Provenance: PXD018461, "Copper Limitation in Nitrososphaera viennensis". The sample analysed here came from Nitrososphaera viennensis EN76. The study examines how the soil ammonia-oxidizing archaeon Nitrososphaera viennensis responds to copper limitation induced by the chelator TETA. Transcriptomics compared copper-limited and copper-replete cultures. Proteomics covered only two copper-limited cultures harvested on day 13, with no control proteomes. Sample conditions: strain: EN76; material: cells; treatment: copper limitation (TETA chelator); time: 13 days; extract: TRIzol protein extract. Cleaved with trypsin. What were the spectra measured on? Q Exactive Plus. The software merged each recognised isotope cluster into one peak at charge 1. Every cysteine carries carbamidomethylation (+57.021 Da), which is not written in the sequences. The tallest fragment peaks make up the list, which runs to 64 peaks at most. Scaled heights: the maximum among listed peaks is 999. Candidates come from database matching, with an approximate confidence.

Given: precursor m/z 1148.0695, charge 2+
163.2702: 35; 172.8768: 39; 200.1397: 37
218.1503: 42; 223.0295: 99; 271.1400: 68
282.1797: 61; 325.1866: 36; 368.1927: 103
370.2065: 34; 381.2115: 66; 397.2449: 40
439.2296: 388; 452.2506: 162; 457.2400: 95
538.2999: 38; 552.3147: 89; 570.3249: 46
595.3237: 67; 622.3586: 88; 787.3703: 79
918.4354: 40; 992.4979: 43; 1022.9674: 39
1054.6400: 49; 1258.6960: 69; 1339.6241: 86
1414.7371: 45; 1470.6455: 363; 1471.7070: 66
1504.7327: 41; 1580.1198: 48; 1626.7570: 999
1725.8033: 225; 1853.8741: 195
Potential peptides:
1. LSVAAGAVGVMEDCLAEAVAYAK: 0.90
Chemical formula: C99H163N25O33S2 | Mass error: -1.8 ppm | Bonds covered: 9 of 22 | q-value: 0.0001 | From protein: Putative acyl-CoA dehydrogenase (NVIE_002060, A0A060HCA3) | Order not fixed by the main ion series: L1-A5, G6-A7, G9-V10, E12-E17, A18-V19, A22-K23
Peaks accounted for: y15 = 1626.7570 | y13 = 1470.6455 | y16 = 1725.8033 | y18 = 1853.8741 | y4 = 452.2506 | b7-H2O = 552.3147 | y6 = 622.3586 | y12 = 1339.6241 | AAGA internal = 271.1400 | y3 = 381.2115 | b3-H2O = 282.1797 | b7 = 570.3249 | y2 = 218.1503 | y18-H2O^2 = 918.4354 | y2-H2O = 200.1397